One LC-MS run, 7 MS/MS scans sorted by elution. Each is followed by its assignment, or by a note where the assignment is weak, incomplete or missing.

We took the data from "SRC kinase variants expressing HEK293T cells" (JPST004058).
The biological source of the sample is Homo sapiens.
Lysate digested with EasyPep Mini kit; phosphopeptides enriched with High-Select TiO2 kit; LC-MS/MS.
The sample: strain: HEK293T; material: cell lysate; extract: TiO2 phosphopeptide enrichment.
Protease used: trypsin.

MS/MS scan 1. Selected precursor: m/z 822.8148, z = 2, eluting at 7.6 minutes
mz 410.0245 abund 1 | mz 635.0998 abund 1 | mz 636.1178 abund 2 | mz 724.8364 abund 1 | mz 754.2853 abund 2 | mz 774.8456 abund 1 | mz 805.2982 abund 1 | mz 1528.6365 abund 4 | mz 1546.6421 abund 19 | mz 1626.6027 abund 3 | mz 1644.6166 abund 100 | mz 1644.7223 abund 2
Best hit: unassigned

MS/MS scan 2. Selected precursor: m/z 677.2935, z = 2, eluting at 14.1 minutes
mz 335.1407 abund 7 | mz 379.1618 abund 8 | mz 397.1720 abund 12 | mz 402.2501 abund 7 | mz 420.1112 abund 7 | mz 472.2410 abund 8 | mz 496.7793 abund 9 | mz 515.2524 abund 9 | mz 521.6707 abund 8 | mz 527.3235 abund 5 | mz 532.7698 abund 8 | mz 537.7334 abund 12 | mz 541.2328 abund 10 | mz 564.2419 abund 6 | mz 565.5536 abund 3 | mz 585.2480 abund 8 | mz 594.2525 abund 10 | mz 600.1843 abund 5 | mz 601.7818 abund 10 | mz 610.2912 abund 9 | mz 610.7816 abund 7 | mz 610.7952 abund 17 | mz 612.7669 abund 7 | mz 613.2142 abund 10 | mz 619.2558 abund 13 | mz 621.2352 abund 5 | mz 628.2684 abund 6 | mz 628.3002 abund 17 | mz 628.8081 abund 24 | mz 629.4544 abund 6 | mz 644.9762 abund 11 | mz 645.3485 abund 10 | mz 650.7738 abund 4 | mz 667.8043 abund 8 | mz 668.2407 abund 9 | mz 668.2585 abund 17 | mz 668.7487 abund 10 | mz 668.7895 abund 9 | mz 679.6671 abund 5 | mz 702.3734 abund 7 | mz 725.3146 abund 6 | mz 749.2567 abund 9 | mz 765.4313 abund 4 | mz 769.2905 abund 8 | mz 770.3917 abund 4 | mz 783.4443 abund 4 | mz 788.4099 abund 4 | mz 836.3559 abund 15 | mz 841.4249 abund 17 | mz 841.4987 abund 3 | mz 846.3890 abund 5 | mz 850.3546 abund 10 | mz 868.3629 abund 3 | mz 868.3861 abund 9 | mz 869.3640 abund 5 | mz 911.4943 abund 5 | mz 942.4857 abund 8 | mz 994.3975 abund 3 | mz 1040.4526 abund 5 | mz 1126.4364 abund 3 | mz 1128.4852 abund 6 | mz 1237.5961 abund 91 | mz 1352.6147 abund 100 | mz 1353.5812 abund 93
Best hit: EPSTAS(+79.97)GGGQLNR
Probability correct: 99%
Mods: phosphorylation on S6; Calculated mass: 1352.5722 Da; Bond coverage: 5 of 12; Stretches of unproven order: T4-A5, S6-Q10, L11-R13
Marked peaks: y(3) 402.2501, y(8) 868.3629, y(10) 1040.4526, y(11)²⁺ 564.2419, y(12)²⁺ 612.7669, y(8)-H3PO4 770.3917, y(8)-H2O 850.3546, y(9)-H3PO4 841.4249, y(10)-H3PO4 942.4857, y(11)-H3PO4²⁺ 515.2524, b(4)-H2O 397.1720, b(8)-H2O 749.2567, precursor-H3PO4²⁺ 628.3002, precursor-NH3²⁺ 668.7895, precursor 1353.5812

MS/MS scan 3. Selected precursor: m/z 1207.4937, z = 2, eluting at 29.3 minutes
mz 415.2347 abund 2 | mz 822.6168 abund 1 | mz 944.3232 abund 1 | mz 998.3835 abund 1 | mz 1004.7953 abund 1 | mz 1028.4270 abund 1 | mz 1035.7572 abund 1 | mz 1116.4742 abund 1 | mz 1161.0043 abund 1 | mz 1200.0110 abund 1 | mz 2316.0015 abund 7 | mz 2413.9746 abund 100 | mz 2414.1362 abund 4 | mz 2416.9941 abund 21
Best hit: LMGIKSEDEAGC(+57.02)S(+79.97)SVDEESYK
Probability correct: 10%
Also possible: LMGIKSEDEAGC(+57.02)SS(+79.97)VDEESYK - 10%; LMGIKSEDEAGC(+57.02)SSVDEES(+79.97)YK - 10%; LMGIKS(+79.97)EDEAGC(+57.02)SSVDEESYK - 10%
Marked peaks (top candidate): b(4) 415.2347, precursor 2413.9746

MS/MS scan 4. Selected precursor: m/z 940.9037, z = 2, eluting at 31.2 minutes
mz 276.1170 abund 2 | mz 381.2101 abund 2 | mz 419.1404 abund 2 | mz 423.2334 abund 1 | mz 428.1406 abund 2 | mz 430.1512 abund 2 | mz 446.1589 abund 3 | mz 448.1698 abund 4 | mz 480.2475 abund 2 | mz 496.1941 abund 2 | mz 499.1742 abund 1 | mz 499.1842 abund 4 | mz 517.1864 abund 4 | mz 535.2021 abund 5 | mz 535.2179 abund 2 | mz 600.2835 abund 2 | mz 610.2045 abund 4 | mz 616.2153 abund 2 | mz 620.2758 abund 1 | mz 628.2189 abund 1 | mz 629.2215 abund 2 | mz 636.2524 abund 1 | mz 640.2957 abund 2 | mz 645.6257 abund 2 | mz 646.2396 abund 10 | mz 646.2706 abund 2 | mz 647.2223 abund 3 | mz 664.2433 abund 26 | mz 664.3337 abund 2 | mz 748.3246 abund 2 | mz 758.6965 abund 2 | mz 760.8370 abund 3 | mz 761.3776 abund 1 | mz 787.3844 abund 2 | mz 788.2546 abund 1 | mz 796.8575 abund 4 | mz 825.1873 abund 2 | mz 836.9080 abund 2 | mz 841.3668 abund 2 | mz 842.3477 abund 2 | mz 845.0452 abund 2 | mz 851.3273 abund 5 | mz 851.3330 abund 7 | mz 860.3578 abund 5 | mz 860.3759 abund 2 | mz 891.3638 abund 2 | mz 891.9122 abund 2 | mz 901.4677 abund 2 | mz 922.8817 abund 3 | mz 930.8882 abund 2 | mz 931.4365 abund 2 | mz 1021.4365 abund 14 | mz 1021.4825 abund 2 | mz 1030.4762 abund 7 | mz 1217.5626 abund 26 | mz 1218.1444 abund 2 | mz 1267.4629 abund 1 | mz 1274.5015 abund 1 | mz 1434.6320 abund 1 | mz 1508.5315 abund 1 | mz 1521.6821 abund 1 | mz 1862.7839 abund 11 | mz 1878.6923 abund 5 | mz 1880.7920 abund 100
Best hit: SDSASSEPVGIY(+79.97)QGFEK
Probability correct: 90%
Mods: phosphorylation on Y12; Calculated mass: 1879.7877 Da; Bond coverage: 7 of 16; Stretches of unproven order: S1-A4, P8-V9, G10-I11, Y12-Q13, G14-K17
Marked peaks: y(4) 480.2475, y(6) 851.3330, y(8) 1021.4365, y(10) 1217.5626, y(13)²⁺ 760.8370, b(5) 448.1698, b(6) 535.2021, b(7) 664.2433, b(9) 860.3578, b(11) 1030.4762, y(10)-H2O²⁺ 600.2835, b(5)-H2O 430.1512, b(6)-H2O 517.1864, b(7)-H2O 646.2396, b(9)-H2O 842.3477, a(7) 636.2524, precursor-H3PO4²⁺ 891.9122, precursor 1880.7920

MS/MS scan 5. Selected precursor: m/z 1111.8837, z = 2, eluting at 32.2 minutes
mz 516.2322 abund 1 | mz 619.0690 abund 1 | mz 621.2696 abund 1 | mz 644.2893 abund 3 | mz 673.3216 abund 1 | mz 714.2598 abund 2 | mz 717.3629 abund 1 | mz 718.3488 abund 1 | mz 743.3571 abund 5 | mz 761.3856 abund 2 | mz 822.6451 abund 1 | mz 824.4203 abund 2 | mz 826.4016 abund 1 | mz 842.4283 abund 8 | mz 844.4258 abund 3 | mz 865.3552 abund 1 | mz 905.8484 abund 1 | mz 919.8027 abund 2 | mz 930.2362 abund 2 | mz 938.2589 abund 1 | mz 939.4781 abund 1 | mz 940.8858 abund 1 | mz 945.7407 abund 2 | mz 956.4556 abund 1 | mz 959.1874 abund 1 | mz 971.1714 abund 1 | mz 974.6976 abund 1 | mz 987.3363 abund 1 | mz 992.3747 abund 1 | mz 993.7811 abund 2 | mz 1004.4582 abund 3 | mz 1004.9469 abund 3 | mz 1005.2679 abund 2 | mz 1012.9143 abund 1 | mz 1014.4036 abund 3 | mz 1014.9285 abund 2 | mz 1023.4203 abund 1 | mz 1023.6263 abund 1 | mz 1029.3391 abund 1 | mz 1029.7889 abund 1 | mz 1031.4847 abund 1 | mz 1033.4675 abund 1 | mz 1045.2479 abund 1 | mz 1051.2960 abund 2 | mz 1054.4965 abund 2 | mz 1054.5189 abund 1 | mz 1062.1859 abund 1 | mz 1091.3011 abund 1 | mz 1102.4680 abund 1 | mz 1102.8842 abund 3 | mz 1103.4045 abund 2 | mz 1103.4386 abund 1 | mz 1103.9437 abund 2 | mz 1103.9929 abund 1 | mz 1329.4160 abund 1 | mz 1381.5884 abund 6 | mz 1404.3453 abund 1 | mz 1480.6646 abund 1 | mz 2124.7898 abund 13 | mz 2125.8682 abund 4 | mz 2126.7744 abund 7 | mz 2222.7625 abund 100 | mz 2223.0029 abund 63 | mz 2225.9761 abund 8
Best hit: YREVRDEDDDWS(+79.97)S(+79.97)DEF
Probability correct: 80%
Also possible: Y(+79.97)REVRDEDDDWSS(+79.97)DEF - 5%
Marked peaks (top candidate): y(6) 930.2362, y(7) 1045.2479, y(10) 1404.3453, b(15)²⁺ 1029.3391, precursor-H2O²⁺ 1102.8842, precursor 2222.7625

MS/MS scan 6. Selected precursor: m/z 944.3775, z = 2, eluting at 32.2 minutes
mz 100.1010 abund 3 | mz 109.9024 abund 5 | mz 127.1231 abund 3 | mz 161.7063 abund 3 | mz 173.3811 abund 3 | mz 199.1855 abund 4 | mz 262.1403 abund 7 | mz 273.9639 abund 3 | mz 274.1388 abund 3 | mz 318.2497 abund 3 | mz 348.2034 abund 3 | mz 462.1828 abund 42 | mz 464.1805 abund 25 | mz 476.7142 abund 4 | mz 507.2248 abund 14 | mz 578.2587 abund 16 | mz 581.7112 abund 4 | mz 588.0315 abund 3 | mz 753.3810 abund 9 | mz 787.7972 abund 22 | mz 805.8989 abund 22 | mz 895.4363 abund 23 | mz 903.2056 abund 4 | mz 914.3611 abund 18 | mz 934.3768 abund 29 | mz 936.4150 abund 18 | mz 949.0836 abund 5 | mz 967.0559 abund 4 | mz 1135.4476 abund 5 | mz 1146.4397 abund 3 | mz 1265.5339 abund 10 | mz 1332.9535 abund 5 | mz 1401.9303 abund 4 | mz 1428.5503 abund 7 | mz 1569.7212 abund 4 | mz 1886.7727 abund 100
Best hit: C(+57.02)MAVYQTY(+79.97)VNAMNDK
Probability correct: 60%
Also possible: C(+57.02)MAVYQT(+79.97)YVNAMNDK - 25%
Marked peaks (top candidate): y(2) 262.1403, y(4) 507.2248, y(5) 578.2587, y(9) 1135.4476, b(4) 462.1828

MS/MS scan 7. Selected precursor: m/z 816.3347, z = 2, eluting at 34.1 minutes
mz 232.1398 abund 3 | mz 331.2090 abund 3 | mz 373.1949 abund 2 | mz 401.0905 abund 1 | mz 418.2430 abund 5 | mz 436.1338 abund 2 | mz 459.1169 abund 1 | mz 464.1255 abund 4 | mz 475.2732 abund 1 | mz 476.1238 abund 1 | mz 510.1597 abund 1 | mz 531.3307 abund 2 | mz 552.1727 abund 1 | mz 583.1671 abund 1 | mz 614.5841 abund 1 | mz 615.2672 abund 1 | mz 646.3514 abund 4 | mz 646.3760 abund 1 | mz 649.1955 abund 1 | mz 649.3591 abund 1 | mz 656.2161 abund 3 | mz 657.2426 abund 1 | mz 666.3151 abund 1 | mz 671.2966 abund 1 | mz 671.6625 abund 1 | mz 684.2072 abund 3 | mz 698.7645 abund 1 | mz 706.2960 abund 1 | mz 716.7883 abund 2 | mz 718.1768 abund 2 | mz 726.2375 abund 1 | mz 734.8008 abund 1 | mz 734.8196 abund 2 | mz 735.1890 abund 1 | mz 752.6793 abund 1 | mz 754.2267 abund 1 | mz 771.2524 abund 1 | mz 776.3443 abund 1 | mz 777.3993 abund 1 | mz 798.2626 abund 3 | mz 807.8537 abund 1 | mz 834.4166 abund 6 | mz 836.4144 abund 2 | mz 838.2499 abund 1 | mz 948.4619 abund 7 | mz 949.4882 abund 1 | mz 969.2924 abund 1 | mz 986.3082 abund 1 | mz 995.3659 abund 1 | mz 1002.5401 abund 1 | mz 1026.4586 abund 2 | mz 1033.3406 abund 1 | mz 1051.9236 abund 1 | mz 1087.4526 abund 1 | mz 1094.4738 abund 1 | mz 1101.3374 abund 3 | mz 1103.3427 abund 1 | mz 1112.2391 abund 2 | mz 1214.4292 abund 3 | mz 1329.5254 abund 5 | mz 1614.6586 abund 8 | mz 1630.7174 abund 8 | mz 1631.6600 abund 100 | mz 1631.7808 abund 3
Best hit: YGY(+79.97)GYNGMDLSVGR
Probability correct: 85%
Also possible: YGYGY(+79.97)NGMDLSVGR - 5%; Y(+79.97)GYGYNGMDLSVGR - 5%
Mods: phosphorylation on Y3; Calculated mass: 1630.6487 Da; Bond coverage: 11 of 13; Stretches of unproven order: G4-Y5, G13-R14
Marked peaks (top candidate): y(2) 232.1398, y(3) 331.2090, y(4) 418.2430, y(5) 531.3307, y(6) 646.3514, y(7) 777.3993, y(8) 834.4166, y(9) 948.4619, y(12)²⁺ 706.2960, y(13)²⁺ 734.8008, b(3) 464.1255, b(5) 684.2072, b(6) 798.2626, b(8) 986.3082, b(9) 1101.3374, b(10) 1214.4292, y(10)-NH3 1094.4738, b(7)-NH3 838.2499, b(8)-NH3 969.2924, a(3) 436.1338, a(5) 656.2161, precursor 1631.6600